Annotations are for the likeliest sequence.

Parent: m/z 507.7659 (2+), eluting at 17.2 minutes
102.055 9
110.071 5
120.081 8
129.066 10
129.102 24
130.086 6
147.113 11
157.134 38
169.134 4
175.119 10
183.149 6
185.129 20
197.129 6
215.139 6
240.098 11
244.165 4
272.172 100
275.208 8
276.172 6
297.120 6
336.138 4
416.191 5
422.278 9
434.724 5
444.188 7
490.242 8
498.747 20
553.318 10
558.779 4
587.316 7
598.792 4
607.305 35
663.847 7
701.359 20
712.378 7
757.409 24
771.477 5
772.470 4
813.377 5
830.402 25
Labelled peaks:
* 175.119 = y1 +R
* 272.172 = y2 +P
* 587.316 = y5 +SLD
* 701.359 = y6 +N
* 830.402 = y7 +E
* 185.129 = b2 +AL
* 813.377 = y7-NH3
* 157.134 = a2
* 102.055 = E immonium
Best hit: ALENSLDPR (very strong, 99%)
Formula: C42H71N13O16 | Monoisotopic mass: 1013.5142 Da | Precursor error: +3.0 ppm | Intensity explained: 46% | Backbone bonds with an ion: 5 of 8 | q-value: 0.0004 | Source protein: Tetrahydromethanopterin S-methyltransferase subunit B (mtrB, Q6LWZ1) | Residues: 49-57 | Organism: Methanococcus maripaludis | Residues the ladder does not order: A1-L2, S5-D7

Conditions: Organisms in this study: Nitratidesulfovibrio vulgaris str. Hildenborough and Methanococcus maripaludis S2. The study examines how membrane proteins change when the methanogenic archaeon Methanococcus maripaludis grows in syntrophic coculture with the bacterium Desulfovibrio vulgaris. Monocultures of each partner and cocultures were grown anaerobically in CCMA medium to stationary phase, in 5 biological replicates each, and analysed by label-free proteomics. The sample: treatment: monoculture; material: whole cells; medium: CCMA medium, anaerobic, 37 °C; time: stationary phase. The digestion used trypsin. Fragmentation by HCD; spectra measured on Orbitrap Exploris 480.